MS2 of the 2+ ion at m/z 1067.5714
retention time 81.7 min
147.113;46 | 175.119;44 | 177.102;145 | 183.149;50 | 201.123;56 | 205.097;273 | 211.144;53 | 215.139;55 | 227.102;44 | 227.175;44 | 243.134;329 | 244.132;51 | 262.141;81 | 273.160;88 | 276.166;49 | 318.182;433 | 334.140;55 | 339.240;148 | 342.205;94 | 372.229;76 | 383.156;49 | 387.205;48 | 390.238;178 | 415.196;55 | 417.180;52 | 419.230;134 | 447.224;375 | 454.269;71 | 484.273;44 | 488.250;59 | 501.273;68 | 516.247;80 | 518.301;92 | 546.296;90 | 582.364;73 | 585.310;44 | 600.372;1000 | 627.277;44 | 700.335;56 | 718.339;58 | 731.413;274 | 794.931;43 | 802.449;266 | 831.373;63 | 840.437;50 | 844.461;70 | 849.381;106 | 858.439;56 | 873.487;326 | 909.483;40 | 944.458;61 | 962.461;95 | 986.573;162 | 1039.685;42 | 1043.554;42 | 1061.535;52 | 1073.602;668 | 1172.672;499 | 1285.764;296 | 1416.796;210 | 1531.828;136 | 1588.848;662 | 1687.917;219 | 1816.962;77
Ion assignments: 147.113 = y1 +K | 262.141 = y2 +D | 390.238 = y3 +K | 600.372 = y5 +PI | 731.413 = y6 +M | 802.449 = y7 +A | 873.487 = y8 +A | 986.573 = y9 +L | 1073.602 = y10 +S | 1172.672 = y11 +V | 1285.764 = y12 +L | 1416.796 = y13 +M | 1531.828 = y14 +D | 1588.848 = y15 +G | 794.931 = y15²⁺ | 1687.917 = y16 +V | 844.461 = y16²⁺ | 1816.962 = y17 +E | 205.097 = b2 +GF | 318.182 = b3 +L | 447.224 = b4 +E | 546.296 = b5 +V | 718.339 = b7 +GD | 849.381 = b8 +M | 962.461 = b9 +L | 1061.535 = b10 +V | 244.132 = y2-H2O | 372.229 = y3-H2O | 582.364 = y5-H2O | 585.310 = b6-H2O | 700.335 = b7-H2O | 831.373 = b8-H2O | 944.458 = b9-H2O | 177.102 = a2 | 419.230 = a4 | 518.301 = a5 | 183.149 = int. PI-CO | 201.123 = int. SL | 211.144 = int. PI | 215.139 = int. LE-CO | 243.134 = int. LE | 339.240 = int. PIK | 342.205 = int. LEV | 387.205 = int. LAAM | 417.180 = int. GDML | 454.269 = int. PIKD
Sequences that fit:
- GFLEVGDMLVSLAAMPIKDK	0.99
Chemical formula: C96H160N22O28S2
Calculated monoisotopic mass: 2133.1214 Da
Bond coverage: 17 of 19
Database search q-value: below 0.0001
Residues whose order the peaks leave open: G1-F2, P16-I17

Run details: Organism(s): Maribacter sp. MAR_2009_72. Conditions of this sample: strain: MAR_2009_72 (DSM 29384); material: cells; medium: HaHa_100V with 0.3 g/L casamino acids; treatment: galactose; dose: 2 g/L; time: harvest at OD600 0.25. Digested with trypsin. Fragmentation was carried out by HCD, with Q Exactive HF as the instrument.